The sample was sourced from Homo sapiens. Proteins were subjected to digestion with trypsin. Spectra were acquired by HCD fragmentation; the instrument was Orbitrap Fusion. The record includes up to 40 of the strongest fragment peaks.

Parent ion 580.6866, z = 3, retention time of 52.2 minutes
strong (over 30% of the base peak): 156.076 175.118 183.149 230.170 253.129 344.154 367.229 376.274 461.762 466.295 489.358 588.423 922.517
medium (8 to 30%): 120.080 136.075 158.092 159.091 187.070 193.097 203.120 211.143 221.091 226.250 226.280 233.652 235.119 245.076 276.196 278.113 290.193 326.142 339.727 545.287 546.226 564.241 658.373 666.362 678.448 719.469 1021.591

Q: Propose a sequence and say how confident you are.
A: [TMT6plex]-HVLVEDVMVLK[TMT6plex]
Estimated probability: 99%

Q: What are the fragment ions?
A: intact tag (230.170) | b2++ (233.652) | int(ED) (245.076) | b3++ (290.193) | b4++ (339.727) | b1 (367.229) | y1 (376.274) | b6++ (461.762) | b2 (466.295) | y2 (489.358) | y3 (588.423) | b4 (678.448) | y4 (719.469) | b6 (922.517) | b7 (1021.591)

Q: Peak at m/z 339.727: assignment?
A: The annotation at m/z 339.727 is b4++, which stands for the first 4 residues (HVLV), charge 2+.

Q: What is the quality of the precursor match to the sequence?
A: The m/z calculates to 580.6880, so the error is -2.4 ppm.

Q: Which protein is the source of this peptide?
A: Nesprin-2 (SYNE2, Q8WXH0), residues 5878 to 5888.